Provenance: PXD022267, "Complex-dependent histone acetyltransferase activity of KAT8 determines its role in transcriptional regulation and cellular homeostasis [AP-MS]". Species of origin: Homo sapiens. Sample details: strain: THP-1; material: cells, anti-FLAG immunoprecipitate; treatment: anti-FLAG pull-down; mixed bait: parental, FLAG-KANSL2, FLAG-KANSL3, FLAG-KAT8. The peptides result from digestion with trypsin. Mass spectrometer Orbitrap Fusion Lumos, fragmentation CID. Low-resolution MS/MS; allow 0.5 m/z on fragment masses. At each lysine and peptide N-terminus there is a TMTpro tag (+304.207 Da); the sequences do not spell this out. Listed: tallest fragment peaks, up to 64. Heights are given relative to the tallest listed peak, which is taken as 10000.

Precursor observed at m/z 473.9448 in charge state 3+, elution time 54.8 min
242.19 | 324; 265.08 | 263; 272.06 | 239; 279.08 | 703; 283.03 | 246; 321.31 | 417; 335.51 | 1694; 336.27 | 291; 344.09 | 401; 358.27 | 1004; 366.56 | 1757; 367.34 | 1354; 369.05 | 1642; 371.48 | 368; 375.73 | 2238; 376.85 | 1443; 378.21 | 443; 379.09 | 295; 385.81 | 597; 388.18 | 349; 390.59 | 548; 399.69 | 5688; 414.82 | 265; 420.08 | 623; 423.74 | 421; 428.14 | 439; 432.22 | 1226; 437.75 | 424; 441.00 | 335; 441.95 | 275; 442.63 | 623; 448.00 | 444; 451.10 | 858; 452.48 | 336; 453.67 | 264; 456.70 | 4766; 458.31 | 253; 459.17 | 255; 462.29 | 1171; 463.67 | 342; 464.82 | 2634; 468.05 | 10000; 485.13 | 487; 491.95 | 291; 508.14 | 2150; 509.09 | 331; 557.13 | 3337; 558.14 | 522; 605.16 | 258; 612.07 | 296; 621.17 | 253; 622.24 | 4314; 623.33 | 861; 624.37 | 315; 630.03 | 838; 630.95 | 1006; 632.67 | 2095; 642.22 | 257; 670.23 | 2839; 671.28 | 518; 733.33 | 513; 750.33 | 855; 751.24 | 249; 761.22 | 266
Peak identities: 451.10 = y1 +K, 508.14 = y2 +G, 622.24 = y3 +N, 750.33 = y4 +Q, 375.73 = y4++, 432.22 = y5++ +I, 420.08 = b1 +D, 557.13 = b2 +H, 670.23 = b3 +I, 335.51 = b3++, 399.69 = b4++ +Q, 456.70 = b5++ +N, 485.13 = b6++ +G, 642.22 = a3, 468.05 = parent-H2O+++, 509.09 = y2 isotope, 558.14 = b2 isotope, 623.33 = y3 isotope, 671.28 = b3 isotope, 751.24 = y4 isotope
Potential peptides: {"DHIQNGK": "99%"}
Matched intensity: 62%; Bond coverage: 6 of 6; Protein: Nucleolar RNA helicase 2 (DDX21, Q9NR30); Residues the ladder does not order: none